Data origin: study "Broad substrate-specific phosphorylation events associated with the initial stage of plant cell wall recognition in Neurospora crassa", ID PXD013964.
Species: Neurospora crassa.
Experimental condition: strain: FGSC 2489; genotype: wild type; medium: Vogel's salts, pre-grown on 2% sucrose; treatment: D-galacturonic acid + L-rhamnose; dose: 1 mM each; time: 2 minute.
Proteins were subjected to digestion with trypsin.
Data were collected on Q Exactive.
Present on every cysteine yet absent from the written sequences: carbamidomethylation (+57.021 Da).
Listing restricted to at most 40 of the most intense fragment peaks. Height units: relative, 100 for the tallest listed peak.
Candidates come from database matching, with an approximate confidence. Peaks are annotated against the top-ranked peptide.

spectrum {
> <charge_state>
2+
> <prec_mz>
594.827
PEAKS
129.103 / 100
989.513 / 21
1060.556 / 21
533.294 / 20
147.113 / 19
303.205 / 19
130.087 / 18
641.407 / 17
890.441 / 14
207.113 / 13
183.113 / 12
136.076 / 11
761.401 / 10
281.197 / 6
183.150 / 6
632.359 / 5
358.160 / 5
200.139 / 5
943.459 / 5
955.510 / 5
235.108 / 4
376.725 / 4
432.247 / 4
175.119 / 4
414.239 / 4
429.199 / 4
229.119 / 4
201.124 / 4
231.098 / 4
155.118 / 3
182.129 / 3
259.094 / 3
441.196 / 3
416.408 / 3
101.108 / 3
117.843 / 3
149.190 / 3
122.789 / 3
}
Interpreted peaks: 147.113: y1 +K, 303.205: y3 +GV, 432.247: y4 +E, 533.294: y5 +T, 632.359: y6 +V, 761.401: y7 +E, 890.441: y8 +E, 989.513: y9 +V, 1060.556: y10 +A, 200.139: b2 +KA, 943.459: b9, 129.103: y1-H2O, 130.087: y1-NH3, 414.239: y4-H2O, 182.129: b2-H2O, 183.113: b2-NH3, 281.197: b3-H2O, 101.108: a1, 201.124: int VT, 229.119: int VE, 231.098: int TE, 259.094: int EE, 358.160: int VEE, 429.199: int AVEE
Peptide: KAVEEVTEGVK
Estimated confidence: very high, 99%
Modified residues: none
Molecular formula: C51H89N13O19
Calculated mass: 1187.6398 Da
Explained intensity: 79%
Bonds covered: 10 of 10
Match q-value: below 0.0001
Source protein: Nuclear segregation protein (NCU05304, Q7S8Z6)
Measured neutral mass: 1187.639 Da
Residues whose order the peaks leave open: none